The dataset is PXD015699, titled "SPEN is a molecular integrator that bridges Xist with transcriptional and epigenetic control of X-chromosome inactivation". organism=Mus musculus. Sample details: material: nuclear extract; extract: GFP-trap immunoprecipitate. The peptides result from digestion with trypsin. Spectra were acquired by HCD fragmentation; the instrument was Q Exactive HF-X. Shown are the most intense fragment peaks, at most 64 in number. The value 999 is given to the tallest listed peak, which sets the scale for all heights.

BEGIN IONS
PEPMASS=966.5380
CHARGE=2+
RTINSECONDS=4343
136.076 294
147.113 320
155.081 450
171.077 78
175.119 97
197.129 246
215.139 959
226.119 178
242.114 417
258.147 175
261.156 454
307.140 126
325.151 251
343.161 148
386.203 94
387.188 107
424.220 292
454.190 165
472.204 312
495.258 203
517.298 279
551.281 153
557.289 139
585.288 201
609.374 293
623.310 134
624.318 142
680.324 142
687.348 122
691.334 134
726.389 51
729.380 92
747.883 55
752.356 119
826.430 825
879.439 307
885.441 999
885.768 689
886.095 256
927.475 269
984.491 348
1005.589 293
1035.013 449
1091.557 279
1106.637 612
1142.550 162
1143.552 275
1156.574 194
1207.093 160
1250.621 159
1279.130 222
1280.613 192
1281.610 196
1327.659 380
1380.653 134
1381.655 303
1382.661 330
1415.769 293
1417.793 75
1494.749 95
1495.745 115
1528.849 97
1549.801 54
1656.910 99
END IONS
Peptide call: IRIPEPWITPPDLQEK
Match probability: 0.99
Competing matches: -
Modifications: none | Monoisotopic mass: 1931.0516 Da | Explained intensity: 26% | Bonds covered: 9 of 15 | Measured neutral mass: 1931.061 Da | Order not shown by the fragments: I1-I3, P4-E5, P6-I8, P11-D12
Fragment ions:
m/z 147.11: y1
m/z 258.15: y2-18
m/z 386.20: y3-18
m/z 387.19: y3-17
m/z 517.30: y4
m/z 551.28: PPDLQ internal
m/z 609.37: b5
m/z 680.32: PPDLQE internal
m/z 729.38: y6
m/z 826.43: y7
m/z 927.48: y8
m/z 1005.59: b8
m/z 1106.64: b9
m/z 1415.77: b12
m/z 1528.85: b13
m/z 1549.80: y13
m/z 1656.91: b14